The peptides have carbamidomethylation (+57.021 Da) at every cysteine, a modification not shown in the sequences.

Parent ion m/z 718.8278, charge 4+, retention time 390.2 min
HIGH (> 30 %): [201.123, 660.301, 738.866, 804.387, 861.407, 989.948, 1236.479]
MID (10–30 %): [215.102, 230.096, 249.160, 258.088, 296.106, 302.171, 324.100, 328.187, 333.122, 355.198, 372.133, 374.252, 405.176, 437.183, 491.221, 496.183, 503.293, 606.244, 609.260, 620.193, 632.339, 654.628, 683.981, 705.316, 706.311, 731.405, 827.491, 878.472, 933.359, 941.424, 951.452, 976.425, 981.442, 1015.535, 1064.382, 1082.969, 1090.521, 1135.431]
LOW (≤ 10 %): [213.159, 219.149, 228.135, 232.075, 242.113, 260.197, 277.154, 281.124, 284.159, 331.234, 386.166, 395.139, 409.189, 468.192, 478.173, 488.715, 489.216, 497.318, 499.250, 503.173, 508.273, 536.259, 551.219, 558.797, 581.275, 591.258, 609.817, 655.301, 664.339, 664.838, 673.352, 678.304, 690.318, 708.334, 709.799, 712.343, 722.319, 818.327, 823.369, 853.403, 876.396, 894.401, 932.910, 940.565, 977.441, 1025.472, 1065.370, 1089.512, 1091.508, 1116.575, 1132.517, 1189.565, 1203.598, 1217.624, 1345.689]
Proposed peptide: TACYIVDAPCNMMQTTHFVEEAKR (0.99)
Formula: C121H190N34O39S4 | Calculated mass: 2871.2812 Da | Precursor mass error: +0.3 ppm | Matched intensity: 60% | From protein: Cytosol aminopeptidase domain-containing protein (TRIADDRAFT_37059, B3RJ17) | Residues: 181-204 | Residues whose order the peaks leave open: T1-C3, A22-R24
Annotation:
213.159	int IV
215.102	int VD
230.096	int PC-CO
232.075	int AC
249.160	int YI-CO
258.088	int PC
277.154	int YI
296.106	int CY-CO
324.100	int CY
328.187	int IVD
333.122	b(3)
372.133	int PCN
374.252	y(3)
395.139	int ACY
437.183	int CYI
468.192	a(4)
478.173	b(4)-H2O
496.183	b(4)
503.173	int PCNM
503.293	y(4)
508.273	y(8)++
558.797	y(9)++
581.275	a(5)
591.258	b(5)-H2O
609.260	b(5)
632.339	y(5)
660.301	y(16)+++
664.339	y(11)-H2O++
664.838	y(11)-NH3++
673.352	y(11)++
683.981	y(17)+++
690.318	b(6)-H2O
708.334	b(6)
722.319	y(18)+++
731.405	y(6)
738.866	y(12)++
804.387	y(13)++
823.369	b(7)
861.407	y(14)++
876.396	b(8)-H2O
878.472	y(7)
894.401	b(8)
932.910	y(15)-NH3++
941.424	y(15)++
981.442	y(16)-NH3++
989.948	y(16)++
1015.535	y(8)
1025.472	y(17)++
1082.969	y(18)++
1116.575	y(9)
1132.517	y(19)++
1217.624	y(10)
1345.689	y(11)

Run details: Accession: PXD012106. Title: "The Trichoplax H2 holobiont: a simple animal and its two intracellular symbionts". The sample material stems from Trichoplax sp. H2. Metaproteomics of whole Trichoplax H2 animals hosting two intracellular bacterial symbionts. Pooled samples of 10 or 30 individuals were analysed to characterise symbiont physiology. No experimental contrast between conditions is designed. Recorded for this sample: material: whole animals. The sample was digested using trypsin. MS2 spectra: HCD, acquired on Q Exactive.